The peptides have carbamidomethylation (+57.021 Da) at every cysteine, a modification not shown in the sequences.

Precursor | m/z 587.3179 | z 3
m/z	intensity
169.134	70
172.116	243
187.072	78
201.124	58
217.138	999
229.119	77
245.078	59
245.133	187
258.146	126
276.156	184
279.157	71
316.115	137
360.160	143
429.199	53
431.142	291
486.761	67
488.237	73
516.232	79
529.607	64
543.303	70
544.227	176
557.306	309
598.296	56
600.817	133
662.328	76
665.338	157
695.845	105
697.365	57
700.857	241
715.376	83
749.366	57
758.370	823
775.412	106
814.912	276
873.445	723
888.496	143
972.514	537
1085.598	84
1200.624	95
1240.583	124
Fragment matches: [(557.31, "y5"), (279.16, "y5++"), (662.33, "b5"), (775.41, "b6 +I"), (888.50, "b7 +L")]
Proposed peptides:
  YRVQDILVTDPPTSR (prob. 90%)
PTMs: none
Chemical formula: C77H126N22O25
Precursor error: +3.1 ppm
Explained intensity: 9%
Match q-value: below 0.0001
Observed mass: 1758.932 Da
Residues the ladder does not order: Y1-D5, V8-D10, P11-R15
Another precursor seems to contribute: MLDAEDIVGTARPDEK, charge 3, m/z 587.29; its peaks: b2 245.13, y2 276.16, b3 360.16, y4 488.24, y6 715.38, y8 873.45, y9 972.51, y10 1085.60, y11 1200.62

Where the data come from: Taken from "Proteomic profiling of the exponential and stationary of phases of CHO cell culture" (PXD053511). The sample is from Cricetulus griseus. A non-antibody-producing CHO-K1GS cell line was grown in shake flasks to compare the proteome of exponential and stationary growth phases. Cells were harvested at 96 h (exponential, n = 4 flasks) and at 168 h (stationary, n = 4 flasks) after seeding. Sample details: strain: CHO-K1GS (non-antibody producing); material: cell pellet; medium: CD FortiCHO with 4 mM L-glutamine; treatment: cycloheximide before harvest; dose: 100 µg/ml for 5 min; time: 96 h (exponential phase). Digestion: trypsin. Mass spectrometer: Orbitrap Eclipse. Fragmentation method: HCD.